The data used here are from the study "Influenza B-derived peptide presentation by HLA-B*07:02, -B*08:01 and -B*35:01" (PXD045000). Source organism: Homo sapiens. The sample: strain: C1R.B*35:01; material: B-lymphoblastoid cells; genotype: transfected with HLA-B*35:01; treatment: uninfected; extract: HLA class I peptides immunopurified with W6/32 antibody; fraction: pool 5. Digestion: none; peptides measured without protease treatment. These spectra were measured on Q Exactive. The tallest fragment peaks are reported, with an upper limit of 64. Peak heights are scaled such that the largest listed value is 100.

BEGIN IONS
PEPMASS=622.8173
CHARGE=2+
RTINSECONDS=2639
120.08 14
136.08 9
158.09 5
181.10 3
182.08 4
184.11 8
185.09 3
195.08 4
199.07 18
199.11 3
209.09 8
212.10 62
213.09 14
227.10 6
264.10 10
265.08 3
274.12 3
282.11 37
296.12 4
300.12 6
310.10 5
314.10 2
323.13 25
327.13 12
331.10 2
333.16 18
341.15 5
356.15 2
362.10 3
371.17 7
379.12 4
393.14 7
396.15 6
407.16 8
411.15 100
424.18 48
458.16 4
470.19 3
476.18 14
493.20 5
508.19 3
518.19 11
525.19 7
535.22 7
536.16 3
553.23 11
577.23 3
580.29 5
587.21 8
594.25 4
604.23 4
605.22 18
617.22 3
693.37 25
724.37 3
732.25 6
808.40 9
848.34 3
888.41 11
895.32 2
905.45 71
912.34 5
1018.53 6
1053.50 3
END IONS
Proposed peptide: EPIPDIRNQY (0.99)
Molecular formula: C55H85N15O18
Precursor mass error: +0.3 ppm
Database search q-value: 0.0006
Species: Homo sapiens
Observed mass: 1243.620 Da
Annotation:
mz,ion
182.08,y1
424.18,y3
580.29,y4
693.37,y5
808.40,y6
905.45,y7
1018.53,y8
227.10,b2
407.16,y3-NH3
888.41,y7-NH3
209.09,b2-H2O
199.11,a2
724.37,PDIRNQ internal
136.08,imm(Y)